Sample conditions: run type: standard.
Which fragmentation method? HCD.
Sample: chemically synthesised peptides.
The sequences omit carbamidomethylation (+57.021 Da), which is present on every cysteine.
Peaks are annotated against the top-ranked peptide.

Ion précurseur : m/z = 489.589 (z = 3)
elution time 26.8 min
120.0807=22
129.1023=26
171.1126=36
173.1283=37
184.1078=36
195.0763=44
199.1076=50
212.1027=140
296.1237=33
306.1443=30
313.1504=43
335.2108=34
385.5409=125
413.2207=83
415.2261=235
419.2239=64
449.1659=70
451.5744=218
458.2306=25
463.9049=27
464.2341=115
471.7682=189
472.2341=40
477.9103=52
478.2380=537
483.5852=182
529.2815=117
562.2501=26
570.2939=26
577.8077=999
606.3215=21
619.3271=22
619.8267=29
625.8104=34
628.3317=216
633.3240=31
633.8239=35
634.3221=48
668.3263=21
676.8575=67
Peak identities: {"577.8077": "y9++", "415.2261": "y6++", "451.5744": "y11+++", "628.3317": "y10++", "471.7682": "y7++", "483.5852": "p-H2O+++", "212.1027": "b2+", "385.5409": "y9+++", "529.2815": "y8++", "676.8575": "y11++", "419.2239": "y10+++", "199.1076": "internal PT", "195.0763": "b2-NH3+", "313.1504": "b3+", "184.1078": "a2+", "171.1126": "internal PT-CO", "335.2108": "y5++", "296.1237": "b3-NH3+", "619.8267": "y10-H2O++ isotope", "619.3271": "y10-H2O++"}
What it could be: {"NPTPDLCIQRPR": 0.99}
Modifications: only the fixed ones
Chemical formula: C61H103N21O19S
Calculated monoisotopic mass: 1465.7460 Da
Neutral mass: 1465.745 Da
Order not fixed by the main ion series: I8-R12